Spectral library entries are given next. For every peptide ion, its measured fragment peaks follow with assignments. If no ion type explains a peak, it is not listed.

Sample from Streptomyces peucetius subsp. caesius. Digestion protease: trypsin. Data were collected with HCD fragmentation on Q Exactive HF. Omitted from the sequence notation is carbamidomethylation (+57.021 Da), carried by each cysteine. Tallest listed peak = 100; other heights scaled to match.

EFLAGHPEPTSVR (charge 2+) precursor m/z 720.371
110.072 29 immonium H
120.081 4 immonium F
129.066 4 int AG
158.092 4 y1-NH3
167.093 10 int GH-CO
175.119 27 y1
195.088 8 int GH
249.123 17 a2
259.107 6 b2-H2O
261.158 4 int FL
266.125 5 int AGH
277.118 17 b2
372.192 5 b3-H2O
390.203 6 b3
452.733 6 y8-H2O^2
461.740 9 y8^2
525.770 5 y10^2
559.319 23 y5
582.310 7 y11^2
627.324 13 a6
637.312 4 b6-H2O
655.321 10 b6
785.415 100 y7
922.472 6 y8
979.499 16 y9
1050.529 12 y10
Estimated confidence: confident, 99%

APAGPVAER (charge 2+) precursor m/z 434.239
70.066 100 immonium P
72.081 17 immonium V
84.045 4 immonium E-H2O
127.086 6 int GP-CO
141.102 82 a2
155.082 3 int GP
158.093 4 y1-NH3
169.097 61 b2
175.119 25 y1
222.123 9 b3-H2O
226.119 15 int PAG
240.134 8 b3
286.165 13 y5^2
297.156 7 b4
314.677 3 y6^2
375.199 5 y3
398.719 61 y8^2
474.266 5 y4
571.319 21 y5
628.342 45 y6
699.378 38 y7
Estimated confidence: confident, 99%

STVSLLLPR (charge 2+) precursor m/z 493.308
70.066 17 immonium P
72.082 100 immonium V
74.061 8 immonium T
86.097 92 immonium L/I
158.092 4 y1-NH3
159.113 6 int VS-CO
161.092 25 a2
171.077 27 b2-H2O
173.129 14 int TV-CO
175.119 28 y1
183.113 4 int TV-H2O
187.108 11 int VS
189.087 35 b2
199.181 4 int LL-CO
201.124 14 int TV
227.175 5 int LL
255.145 24 y2-NH3
270.145 30 b3-H2O
272.172 31 y2
314.208 8 int SLL
357.177 10 b4-H2O
368.228 4 y3-NH3
375.189 4 b4
385.256 30 y3
498.340 54 y4
611.425 28 y5
698.457 78 y6
797.526 22 y7
Estimated confidence: confident, 99%